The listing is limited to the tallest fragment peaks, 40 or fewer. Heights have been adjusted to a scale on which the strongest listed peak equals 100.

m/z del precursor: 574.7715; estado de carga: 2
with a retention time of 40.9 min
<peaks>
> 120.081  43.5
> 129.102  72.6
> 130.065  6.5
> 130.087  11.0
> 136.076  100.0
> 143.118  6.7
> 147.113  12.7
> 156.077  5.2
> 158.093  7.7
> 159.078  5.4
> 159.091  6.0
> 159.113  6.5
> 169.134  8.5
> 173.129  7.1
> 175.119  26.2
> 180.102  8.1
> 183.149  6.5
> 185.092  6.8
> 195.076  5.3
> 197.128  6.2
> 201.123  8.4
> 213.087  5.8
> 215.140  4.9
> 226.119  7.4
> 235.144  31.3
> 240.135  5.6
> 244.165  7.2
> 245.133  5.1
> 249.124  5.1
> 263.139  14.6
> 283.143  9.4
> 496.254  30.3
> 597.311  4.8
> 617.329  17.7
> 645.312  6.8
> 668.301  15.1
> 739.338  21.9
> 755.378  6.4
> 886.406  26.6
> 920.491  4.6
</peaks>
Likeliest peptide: VYFAGDTGYR [0.99]
Theoretical neutral mass: 1147.5298 Da
Precursor error: -1.2 ppm
Matched intensity: 54%
Backbone bonds with an ion: 5 of 9
Residues whose order the peaks leave open: V1-Y2, G5-D6, T7-Y9
Annotated peaks:
y1	175.119
y4	496.254
y6	668.301
y7	739.338
y8	886.406
b2	263.139
y1-NH3	158.093
a2	235.144
TG internal	159.078
imm(F)	120.081
imm(Y)	136.076

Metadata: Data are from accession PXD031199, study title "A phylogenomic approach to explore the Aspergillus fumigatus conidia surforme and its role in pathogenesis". Sample details: material: conidial surface peptides (trypsin shaving); medium: potato dextrose agar. Peptides were produced with trypsin as the protease. Measured on Q Exactive HF.